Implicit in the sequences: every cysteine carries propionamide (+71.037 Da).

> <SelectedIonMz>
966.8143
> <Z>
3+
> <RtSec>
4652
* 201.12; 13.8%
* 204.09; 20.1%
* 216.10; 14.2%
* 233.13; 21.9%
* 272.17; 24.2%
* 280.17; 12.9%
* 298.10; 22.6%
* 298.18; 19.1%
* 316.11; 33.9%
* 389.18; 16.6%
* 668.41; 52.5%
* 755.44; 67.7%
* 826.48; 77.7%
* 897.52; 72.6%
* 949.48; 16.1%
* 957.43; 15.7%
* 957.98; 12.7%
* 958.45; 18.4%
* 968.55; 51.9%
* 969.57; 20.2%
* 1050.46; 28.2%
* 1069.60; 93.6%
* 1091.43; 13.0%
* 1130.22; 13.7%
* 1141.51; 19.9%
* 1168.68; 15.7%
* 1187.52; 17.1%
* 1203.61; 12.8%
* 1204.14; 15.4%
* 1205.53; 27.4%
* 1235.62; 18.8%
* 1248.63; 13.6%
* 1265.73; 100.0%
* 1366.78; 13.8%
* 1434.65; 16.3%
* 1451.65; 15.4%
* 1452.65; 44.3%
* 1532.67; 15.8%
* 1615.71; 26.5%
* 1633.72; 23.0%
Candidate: EADLPM[Oxidation]TAASHSSAFTPVTAAASPVSLPR, highly likely
PTMs: oxidation on M6 | Molecular formula: C125H200N34O43S | Calculated monoisotopic mass: 2897.4229 Da | Mass error: -0.6 ppm | Share of listed intensity explained: 64% | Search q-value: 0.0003 | From protein: DDB1- and CUL4-associated factor 1 (DCAF1, Q9Y4B6) | Residues: 873-901 | Protein's organism: Homo sapiens | Observed mass: 2897.421 Da | Order not shown by the fragments: E1-D3, P5-F15, P17-V18, P24-L27, P28-R29
Labelled peaks:
| m/z | ion |
|---|---|
| 1265.73 | y13+ |
| 1069.60 | y11+ |
| 826.48 | y8+ |
| 897.52 | y9+ |
| 755.44 | y7+ |
| 668.41 | y6+ |
| 968.55 | y10+ |
| 316.11 | b3+ |
| 1615.71 | b16-H2O+ |
| 272.17 | y2+ |
| 1633.72 | b16+ |
| 298.10 | b3-H2O+ |
| 298.18 | internal TPV |
| 1235.62 | y25++ |
| 1532.67 | b15+ |
| 1366.78 | y14+ |
| 201.12 | internal VT |
| 280.17 | internal TPV-H2O |

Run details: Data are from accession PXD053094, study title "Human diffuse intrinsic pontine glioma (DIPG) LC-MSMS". The material is from Homo sapiens. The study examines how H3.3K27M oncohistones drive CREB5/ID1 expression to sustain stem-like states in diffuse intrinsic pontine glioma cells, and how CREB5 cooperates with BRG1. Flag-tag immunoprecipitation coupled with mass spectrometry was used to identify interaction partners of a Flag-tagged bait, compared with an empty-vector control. Sample details: material: anti-Flag immunoprecipitate from whole-cell lysate; extract: Flag affinity pull-down, SDS-PAGE gel bands. The peptides result from digestion with trypsin. Setup: Q Exactive HF, HCD.